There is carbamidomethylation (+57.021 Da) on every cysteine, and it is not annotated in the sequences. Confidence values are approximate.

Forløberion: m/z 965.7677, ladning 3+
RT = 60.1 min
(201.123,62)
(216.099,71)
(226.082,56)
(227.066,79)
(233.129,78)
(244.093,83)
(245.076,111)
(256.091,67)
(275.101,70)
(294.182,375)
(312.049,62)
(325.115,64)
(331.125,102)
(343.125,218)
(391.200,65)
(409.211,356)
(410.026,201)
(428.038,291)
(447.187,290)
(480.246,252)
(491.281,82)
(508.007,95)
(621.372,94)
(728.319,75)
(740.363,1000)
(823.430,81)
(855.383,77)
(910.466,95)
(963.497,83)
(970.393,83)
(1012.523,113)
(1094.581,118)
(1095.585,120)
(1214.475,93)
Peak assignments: 201.12 SI internal, 216.10 SQ internal, 227.07 DE-H2O internal, 244.09 QD internal, 245.08 DE internal, 256.09 b3-H2O, 294.18 y2, 331.13 SQD internal, 343.13 b4-H2O, 391.20 y3-H2O, 409.21 y3, 447.19 DPYA internal, 480.25 y4, 740.36 y6, 823.43 b8, 855.38 y7, 910.47 b9, 963.50 b10-H2O, 1094.58 b11, 1095.59 b11 iso1, 1214.48 y10
Top hit: DASSIVLHSALSQDEQDEDDPYADFK
Posterior probability: 90%
Chemical formula: C123H183N31O50 | Monoisotopic mass: 2894.2730 Da | Mass error: +2.9 ppm | Intensity explained: 74% | Bond coverage: 9 of 25 | Neutral mass: 2894.281 Da

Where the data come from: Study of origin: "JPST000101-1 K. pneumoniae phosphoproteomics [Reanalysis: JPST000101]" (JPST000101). Source species: Klebsiella pneumoniae. Sample conditions: extract: phosphopeptide enrichment. Peptides were produced with trypsin as the protease. Measurements were performed with TripleTOF 5600 as the instrument.